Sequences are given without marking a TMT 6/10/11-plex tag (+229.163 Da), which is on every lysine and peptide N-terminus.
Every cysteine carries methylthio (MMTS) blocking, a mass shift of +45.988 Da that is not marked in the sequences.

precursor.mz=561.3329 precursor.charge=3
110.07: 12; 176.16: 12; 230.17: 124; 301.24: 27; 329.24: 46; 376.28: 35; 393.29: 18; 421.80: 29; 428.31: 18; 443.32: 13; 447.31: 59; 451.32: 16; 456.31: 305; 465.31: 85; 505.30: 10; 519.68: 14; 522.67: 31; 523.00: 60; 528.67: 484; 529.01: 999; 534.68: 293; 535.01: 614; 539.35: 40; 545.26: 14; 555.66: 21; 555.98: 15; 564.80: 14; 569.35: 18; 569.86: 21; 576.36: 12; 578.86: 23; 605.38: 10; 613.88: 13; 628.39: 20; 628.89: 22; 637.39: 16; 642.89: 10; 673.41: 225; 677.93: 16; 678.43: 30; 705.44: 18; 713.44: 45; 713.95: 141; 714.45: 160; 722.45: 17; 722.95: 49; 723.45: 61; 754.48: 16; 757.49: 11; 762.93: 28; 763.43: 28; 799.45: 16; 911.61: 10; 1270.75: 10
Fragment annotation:
m/z 376.28: y1
m/z 447.31: y2
m/z 576.36: y3
m/z 673.41: y4
m/z 329.24: b1
m/z 428.31: b2
m/z 393.29: b3 2+
m/z 421.80: b4 2+
m/z 505.30: b5 2+
m/z 799.45: y6-H3PO4
m/z 578.86: y7-H3PO4 2+
m/z 628.39: y8-H3PO4 2+
m/z 911.61: b5-H3PO4
m/z 456.31: b5-H3PO4 2+
m/z 569.35: b7-H3PO4 2+
m/z 301.24: a1
m/z 528.67: precursor-H3PO4 3+
m/z 230.17: intact tag
m/z 569.86: b7-H3PO4 2+ M+1
m/z 628.89: y8-H3PO4 2+ M+1
Top candidate: VVKGS[Phospho]PEAK - firm, 99%
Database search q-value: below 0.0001
Species: Mus musculus
Neutral mass: 1680.977 Da
Order not fixed by the main ion series: none

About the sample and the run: The sample derives from Mus musculus. Recorded for this sample: strain: C57BL/6J; material: quadriceps muscle; extract: TiO2 phosphopeptide enrichment (acetyl-lysine flow-through); sex: female; mixed groups: young, aged, aged + Corylin, pooled reference. Protein digestion was performed with trypsin. Instrument of acquisition: Orbitrap Fusion Lumos.